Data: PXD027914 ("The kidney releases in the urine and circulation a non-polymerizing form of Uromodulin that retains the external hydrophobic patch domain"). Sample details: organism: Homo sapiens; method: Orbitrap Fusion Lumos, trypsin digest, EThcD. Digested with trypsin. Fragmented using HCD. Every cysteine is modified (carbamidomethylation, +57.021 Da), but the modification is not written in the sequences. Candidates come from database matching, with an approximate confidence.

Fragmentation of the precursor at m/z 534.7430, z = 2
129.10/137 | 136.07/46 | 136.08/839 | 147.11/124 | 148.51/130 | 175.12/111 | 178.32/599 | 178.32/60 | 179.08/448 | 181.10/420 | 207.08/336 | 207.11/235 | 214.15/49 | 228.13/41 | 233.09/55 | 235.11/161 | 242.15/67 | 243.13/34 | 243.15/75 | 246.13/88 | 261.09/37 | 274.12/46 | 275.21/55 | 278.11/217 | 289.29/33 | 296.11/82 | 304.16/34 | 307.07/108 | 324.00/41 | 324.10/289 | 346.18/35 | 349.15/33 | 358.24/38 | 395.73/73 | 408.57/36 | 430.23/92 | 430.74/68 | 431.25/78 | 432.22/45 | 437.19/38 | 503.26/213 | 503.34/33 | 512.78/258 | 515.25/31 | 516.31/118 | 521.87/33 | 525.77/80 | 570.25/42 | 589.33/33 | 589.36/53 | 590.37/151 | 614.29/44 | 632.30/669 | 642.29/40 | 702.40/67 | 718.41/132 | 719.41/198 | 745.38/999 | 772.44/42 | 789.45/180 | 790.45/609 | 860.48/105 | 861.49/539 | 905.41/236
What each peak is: 175.12 y1+, 304.16 y2+, 432.22 y3+, 503.26 y4+, 632.30 y5+, 745.38 y6+, 905.41 y7+, 324.10 b2+, 437.19 b3+, 614.29 y5-H2O+, 296.11 a2+, 136.08 immonium Y
Peptide: YCIEAQER, probability 99%
Intensity explained: 34%
Bonds covered: 7 of 7
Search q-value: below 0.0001
Measured neutral mass: 1067.471 Da